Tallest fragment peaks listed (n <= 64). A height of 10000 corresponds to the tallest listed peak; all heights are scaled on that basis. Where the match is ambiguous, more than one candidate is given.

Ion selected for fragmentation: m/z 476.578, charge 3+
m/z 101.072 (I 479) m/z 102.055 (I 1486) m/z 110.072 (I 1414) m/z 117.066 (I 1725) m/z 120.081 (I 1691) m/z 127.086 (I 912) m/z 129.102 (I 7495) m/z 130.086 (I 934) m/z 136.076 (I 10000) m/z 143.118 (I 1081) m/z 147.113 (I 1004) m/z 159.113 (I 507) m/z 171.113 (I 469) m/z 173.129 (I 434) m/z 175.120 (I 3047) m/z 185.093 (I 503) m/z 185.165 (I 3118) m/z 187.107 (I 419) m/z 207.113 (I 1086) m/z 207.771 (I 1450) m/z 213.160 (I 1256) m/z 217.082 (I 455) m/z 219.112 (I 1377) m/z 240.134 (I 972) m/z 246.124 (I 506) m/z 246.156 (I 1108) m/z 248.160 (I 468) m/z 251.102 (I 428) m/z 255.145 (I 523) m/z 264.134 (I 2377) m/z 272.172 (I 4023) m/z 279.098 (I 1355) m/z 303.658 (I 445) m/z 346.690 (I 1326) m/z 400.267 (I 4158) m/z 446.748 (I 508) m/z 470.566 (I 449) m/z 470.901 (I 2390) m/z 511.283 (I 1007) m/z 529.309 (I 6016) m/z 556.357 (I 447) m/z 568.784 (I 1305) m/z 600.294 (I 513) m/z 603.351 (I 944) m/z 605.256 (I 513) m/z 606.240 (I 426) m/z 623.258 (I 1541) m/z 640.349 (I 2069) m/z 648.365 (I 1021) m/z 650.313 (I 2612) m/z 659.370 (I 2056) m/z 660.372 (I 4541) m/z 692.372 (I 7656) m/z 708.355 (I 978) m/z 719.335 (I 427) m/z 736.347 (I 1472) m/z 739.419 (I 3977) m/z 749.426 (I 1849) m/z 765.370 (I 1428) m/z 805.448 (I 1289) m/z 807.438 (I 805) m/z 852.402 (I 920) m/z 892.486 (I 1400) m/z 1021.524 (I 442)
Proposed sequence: KYDESLYEKPR
Confidence: confident, 99%
Also possible: nothing close
Monoisotopic mass: 1426.7092 Da; Explained intensity: 48%; Precursor neutral mass: 1426.712 Da
Peak labels: y1 at 175.12 | y2 at 272.17 | y3 at 400.27 | y4 at 529.31 | y5 at 692.37 | y5++ at 346.69 | y6 at 805.45 | y7 at 892.49 | y7++ at 446.75 | y8 at 1021.52 | y9++ at 568.78 | y10++ at 650.31 | b6 at 736.35 | y2-NH3 at 255.15 | b5-H2O at 605.26 | b5-NH3 at 606.24 | a6 at 708.36 | precursor-NH3+++ at 470.90 | internal-ES at 217.08 | internal-YD-CO at 251.10 | internal-YD at 279.10 | Imm-E at 102.06 | Imm-Y at 136.08

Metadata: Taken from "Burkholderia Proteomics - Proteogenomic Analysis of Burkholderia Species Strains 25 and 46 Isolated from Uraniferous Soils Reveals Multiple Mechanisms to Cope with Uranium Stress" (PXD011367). The sample material stems from Burkholderia sp. H5.7(2011). Sample details: strain: SRS-46; genome: SAMN08567954; material: cells; treatment: uranyl nitrate; dose: 1000 µM uranium; time: 1 day; medium: 4 M medium with 0.04% yeast extract. Digestion was done with trypsin. Spectra from Q Exactive.